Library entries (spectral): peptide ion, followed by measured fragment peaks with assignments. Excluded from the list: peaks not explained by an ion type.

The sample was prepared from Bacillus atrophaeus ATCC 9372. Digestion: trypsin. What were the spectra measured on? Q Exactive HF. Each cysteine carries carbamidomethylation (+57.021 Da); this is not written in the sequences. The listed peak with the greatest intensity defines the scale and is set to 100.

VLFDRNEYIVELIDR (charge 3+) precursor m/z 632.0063
136.076,56% imm(Y)
175.119,53% y(1)+
185.164,90% a(2)+
201.123,8% internal-VE-CO
213.159,54% b(2)+
229.117,16% internal-VE
273.120,7% y(2)-NH3+
290.145,10% y(2)+
342.202,7% internal-IVE
386.202,6% y(3)-NH3+
403.228,22% y(3)+
437.724,6% b(7)++
499.288,5% y(4)-NH3+
516.314,55% y(4)+
519.258,5% b(8)++
627.347,15% y(5)-H2O+
645.355,69% y(5)+
710.376,15% y(11)++
744.424,89% y(6)+
767.890,7% y(12)++
832.425,5% y(13)-H2O++
832.922,7% y(13)-NH3++
841.431,100% y(13)++
857.515,27% y(7)+
874.442,48% b(7)+
897.973,22% y(14)++
1009.502,7% a(8)+
1037.503,78% b(8)+
1122.590,19% a(9)+
1150.586,37% b(9)+
1249.645,5% b(10)+
P(correct): 0.99

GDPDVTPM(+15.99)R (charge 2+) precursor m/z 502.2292
70.066,91% imm(P)
72.081,11% imm(V)
112.086,5% imm(R-NH3)
145.060,6% a(2)+
173.055,9% b(2)+
175.119,32% y(1)+
185.092,20% internal-DP-CO
213.087,86% internal-DP
312.154,21% internal-PDV
355.208,16% y(3)-CH4SO+
384.205,29% y(7)-CH4SO++
407.201,5% y(7)-H2O++
416.204,100% y(7)++
419.206,35% y(3)+
456.256,23% y(4)-CH4SO+
520.254,42% y(4)+
555.324,25% y(5)-CH4SO+
619.322,37% y(5)+
670.353,15% y(6)-CH4SO+
734.345,38% y(6)+
767.403,5% y(7)-CH4SO+
829.333,4% b(8)+
P(correct): 0.99

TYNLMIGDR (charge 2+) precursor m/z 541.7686
86.097,24% imm(L/I)
87.056,11% imm(N)
104.053,3% imm(M)
112.087,2% imm(R-NH3)
136.075,23% imm(Y)
158.092,2% y(1)-NH3+
175.118,20% y(1)+
200.139,7% internal-NL-CO
228.134,5% internal-NL
237.123,100% a(2)+
245.131,3% internal-LM
265.118,21% b(2)+
278.113,5% internal-YN
330.139,3% y(3)-NH3+
347.166,15% y(3)+
359.174,3% internal-NLM
379.160,14% b(3)+
391.197,2% internal-YNL
443.224,5% y(4)-NH3+
460.250,24% y(4)+
464.253,2% a(4)+
492.247,2% b(4)+
574.270,2% y(5)-NH3+
591.289,35% y(5)+
704.377,24% y(6)+
801.391,9% y(7)-NH3+
818.417,56% y(7)+
P(correct): 0.99

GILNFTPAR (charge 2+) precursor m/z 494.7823
70.066,10% imm(P)
74.060,4% imm(T)
86.097,100% imm(L/I)
120.081,10% imm(F)
143.117,46% a(2)+
158.092,2% y(1)-NH3+
171.112,24% b(2)+
175.118,8% y(1)+
200.139,2% internal-LN-CO
228.133,14% internal-LN
234.122,3% internal-NF-CO
262.117,2% internal-NF
266.183,2% b(3)-H2O+
284.196,4% b(3)+
326.180,8% y(3)-NH3+
343.208,23% y(3)+
444.255,25% y(4)+
573.311,3% y(5)-H2O+
591.324,34% y(5)+
688.340,4% y(6)-NH3+
705.365,38% y(6)+
818.451,19% y(7)+
P(correct): 0.99

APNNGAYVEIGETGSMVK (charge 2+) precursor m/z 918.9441
129.102,36% y(1)-H2O+
136.076,36% imm(Y)
141.102,24% a(2)+
147.111,24% y(1)+
212.101,35% internal-PN
437.177,33% b(5)-NH3+
508.214,43% b(6)-NH3+
521.265,25% y(5)+
622.319,37% y(6)+
808.379,66% y(8)+
910.419,35% parent-NH3++
921.465,67% y(9)+
1050.504,67% y(10)+
1149.567,64% y(11)+
1312.639,100% y(12)+
1440.694,42% y(14)+
P(correct): 0.99